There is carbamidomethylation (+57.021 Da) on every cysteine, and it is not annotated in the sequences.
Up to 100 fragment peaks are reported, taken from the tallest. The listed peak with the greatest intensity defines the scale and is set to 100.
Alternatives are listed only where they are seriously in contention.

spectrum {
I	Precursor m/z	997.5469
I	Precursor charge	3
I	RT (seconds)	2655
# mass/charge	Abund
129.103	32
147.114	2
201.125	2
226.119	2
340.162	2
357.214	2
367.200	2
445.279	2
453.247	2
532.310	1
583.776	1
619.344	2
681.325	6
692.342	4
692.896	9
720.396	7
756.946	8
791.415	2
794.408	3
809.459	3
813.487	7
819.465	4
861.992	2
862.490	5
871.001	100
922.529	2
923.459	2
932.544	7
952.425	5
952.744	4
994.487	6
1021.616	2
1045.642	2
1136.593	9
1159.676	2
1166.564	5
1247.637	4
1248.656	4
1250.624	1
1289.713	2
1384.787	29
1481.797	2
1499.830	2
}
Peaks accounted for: 147.114 [y1], 720.396 [y7], 819.465 [y8], 932.544 [y9], 1045.642 [y10], 1159.676 [y11], 1248.656 [b10], 129.103 [y1-H2O], 201.125 [y4-NH3 2+], 862.490 [y16-H2O 2+]
Proposed peptide: YLHSNNIIHRDIKPENILVSQSGITK at M+1
Confidence in the match: low
Close rivals: YLHSN(+0.98)NIIHRDIKPENILVSQSGITK, very low; YLHSNN(+0.98)IIHRDIKPENILVSQSGITK, very low; YLHSNNIIHRDIKPEN(+0.98)ILVSQSGITK, very low
Protein: Cyclin-dependent kinase-like 3 (CDKL3, Q8IVW4); Residues: 115-140; Species: Homo sapiens; Measured neutral mass: 2989.619 Da (M+1 peak)

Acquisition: The analysed material came from Homo sapiens. Fragmentation was carried out by HCD.